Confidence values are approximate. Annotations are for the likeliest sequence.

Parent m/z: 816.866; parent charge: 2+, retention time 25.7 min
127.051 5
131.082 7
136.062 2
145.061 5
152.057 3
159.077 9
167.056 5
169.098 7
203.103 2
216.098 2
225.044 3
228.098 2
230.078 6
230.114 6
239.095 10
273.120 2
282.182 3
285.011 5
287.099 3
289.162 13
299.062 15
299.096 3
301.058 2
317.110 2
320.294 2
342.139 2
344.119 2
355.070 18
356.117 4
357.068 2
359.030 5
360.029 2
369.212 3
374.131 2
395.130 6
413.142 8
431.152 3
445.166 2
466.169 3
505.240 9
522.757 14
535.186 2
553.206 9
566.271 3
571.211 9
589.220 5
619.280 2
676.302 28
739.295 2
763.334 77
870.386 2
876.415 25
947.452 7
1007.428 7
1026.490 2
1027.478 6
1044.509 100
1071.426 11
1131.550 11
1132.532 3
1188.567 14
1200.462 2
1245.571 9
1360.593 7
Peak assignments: 289.162 = y3 +GGR, 505.240 = y5 +SE, 619.280 = y6 +N, 676.302 = y7 +G, 763.334 = y8 +S, 876.415 = y9 +I, 947.452 = y10 +A, 1044.509 = y11 +P, 522.757 = y11++, 1131.550 = y12 +S, 566.271 = y12++, 1188.567 = y13 +G, 1245.571 = y14 +G, 1360.593 = y15 +N(deam), 159.077 = b2 +SA, 216.098 = b3 +G, 273.120 = b4 +G, 445.166 = b6 +N(deam)G, 589.220 = b8 +GS, 870.386 = b11 +PAI, 1026.490 = y11-H2O, 1027.478 = y11-NH3, 571.211 = b8-H2O, 739.295 = b10-H2O, 131.082 = a2, 127.051 = internal-GS-H2O, 145.061 = internal-GS, 169.098 = internal-PA, 230.078 = internal-GGN(deam), 282.182 = internal-PAI, 287.099 = internal-GGN(deam)G, 317.110 = internal-N(deam)GGS, 369.212 = internal-SPAI
Top candidate: SAGGN(deam)GGSPAISGNSEGGR
Confidence: 99%
PTMs: deamidation on N5 | Calculated monoisotopic mass: 1631.7136 Da | Bonds covered: 14 of 18 | Neutral mass: 1631.717 Da

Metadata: The sample is from Drosophila melanogaster. Cleaved with trypsin. Instrument: Q Exactive, HCD.